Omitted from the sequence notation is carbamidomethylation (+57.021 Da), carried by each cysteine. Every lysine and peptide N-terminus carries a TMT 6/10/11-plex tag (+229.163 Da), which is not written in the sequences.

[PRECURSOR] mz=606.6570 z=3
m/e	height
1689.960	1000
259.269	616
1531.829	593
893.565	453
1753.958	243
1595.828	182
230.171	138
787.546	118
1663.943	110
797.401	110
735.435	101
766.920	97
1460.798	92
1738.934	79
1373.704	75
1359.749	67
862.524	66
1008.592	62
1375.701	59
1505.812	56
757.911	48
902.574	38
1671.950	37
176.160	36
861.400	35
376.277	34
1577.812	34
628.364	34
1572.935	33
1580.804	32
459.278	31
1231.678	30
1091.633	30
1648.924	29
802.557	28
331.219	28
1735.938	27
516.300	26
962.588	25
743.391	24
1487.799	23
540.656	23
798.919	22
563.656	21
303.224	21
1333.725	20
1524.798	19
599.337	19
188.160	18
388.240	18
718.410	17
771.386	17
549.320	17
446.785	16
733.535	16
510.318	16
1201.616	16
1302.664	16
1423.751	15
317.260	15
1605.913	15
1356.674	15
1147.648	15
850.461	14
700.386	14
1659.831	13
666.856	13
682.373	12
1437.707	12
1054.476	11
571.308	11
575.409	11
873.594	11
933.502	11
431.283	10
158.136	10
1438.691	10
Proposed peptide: TGAGM(ox)M(ox)DCKK - 90%
Molecular formula: C66[13C]12H135N16[15N]3O23S3
Monoisotopic mass: 1816.9454 Da
Precursor mass error: +2.1 ppm
Intensity explained: 17%
Bond coverage: 8 of 9
Protein match: Elongation factor Ts (tsf, P80700)
Residues whose order the peaks leave open: none
Fragment matches:
whole tag	230.171
a1	303.224
b1	331.219
y1	376.277
b2	388.240
a3	431.283
b3	459.278
b4	516.300
b5-CH4SO	599.337
y2	733.535
b7-CH4SO	861.400
y3	893.565
y4	1008.592
y5-CH4SO	1091.633
y6	1302.664
y9-CH4SO	1423.751

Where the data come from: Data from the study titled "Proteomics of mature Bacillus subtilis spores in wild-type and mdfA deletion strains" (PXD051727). The sample material stems from Bacillus subtilis PY79. The sample: strain: PY79; material: mature spores; extract: high pH reversed-phase peptide fraction; fraction: 4. The digesting enzyme was trypsin. Spectra from Orbitrap Fusion.